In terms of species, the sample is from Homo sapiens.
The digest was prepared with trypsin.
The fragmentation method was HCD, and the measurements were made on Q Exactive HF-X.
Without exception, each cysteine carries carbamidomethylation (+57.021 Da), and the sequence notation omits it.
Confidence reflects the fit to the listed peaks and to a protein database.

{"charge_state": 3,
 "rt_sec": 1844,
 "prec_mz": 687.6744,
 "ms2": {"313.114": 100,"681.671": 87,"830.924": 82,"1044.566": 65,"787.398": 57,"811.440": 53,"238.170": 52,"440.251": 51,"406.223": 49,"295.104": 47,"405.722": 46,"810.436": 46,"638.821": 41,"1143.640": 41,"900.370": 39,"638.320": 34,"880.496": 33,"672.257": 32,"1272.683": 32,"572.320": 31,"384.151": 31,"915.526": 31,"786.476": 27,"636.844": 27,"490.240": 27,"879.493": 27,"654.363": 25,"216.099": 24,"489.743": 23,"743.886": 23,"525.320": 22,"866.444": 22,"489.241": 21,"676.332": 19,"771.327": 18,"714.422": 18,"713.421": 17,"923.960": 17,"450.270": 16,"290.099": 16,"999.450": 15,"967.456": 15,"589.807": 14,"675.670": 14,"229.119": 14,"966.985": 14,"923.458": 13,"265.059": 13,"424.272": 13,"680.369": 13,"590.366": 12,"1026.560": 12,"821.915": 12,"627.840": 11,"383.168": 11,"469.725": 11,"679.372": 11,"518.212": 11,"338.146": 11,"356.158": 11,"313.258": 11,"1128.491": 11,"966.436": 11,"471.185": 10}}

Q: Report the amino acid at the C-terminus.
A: Lysine (K).

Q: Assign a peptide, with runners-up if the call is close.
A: {"QSNASSDVEVEEK[Label:2H(4)]ETSVSK[Label:2H(4)]": "99%"}

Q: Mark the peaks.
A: 238.170 [y2]; 424.272 [y4]; 525.320 [y5]; 654.363 [y6]; 786.476 [y7]; 915.526 [y8]; 1044.566 [y9]; 1143.640 [y10]; 572.320 [y10^2]; 1272.683 [y11]; 636.844 [y11^2]; 743.886 [y13^2]; 787.398 [y14^2]; 830.924 [y15^2]; 866.444 [y16^2]; 923.458 [y17^2]; 966.985 [y18^2]; 216.099 [b2]; 1026.560 [y9-H2O]; 627.840 [y11-H2O^2]; 821.915 [y15-H2O^2]; 313.114 [b3-NH3]; 383.168 [b4-H2O]; 384.151 [b4-NH3]; 471.185 [b5-NH3]; 672.257 [b7-H2O]; 771.327 [b8-H2O]; 900.370 [b9-H2O]; 999.450 [b10-H2O]; 1128.491 [b11-H2O]; 681.671 [precursor-H2O^3]; 229.119 [VE internal]; 290.099 [SSD internal]; 923.960 [y17^2 13C]

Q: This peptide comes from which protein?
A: PC4 and SFRS1-interacting protein (PSIP1, O75475), residues 101 to 119.

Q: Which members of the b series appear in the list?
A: b2.

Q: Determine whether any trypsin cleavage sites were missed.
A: No missed sites.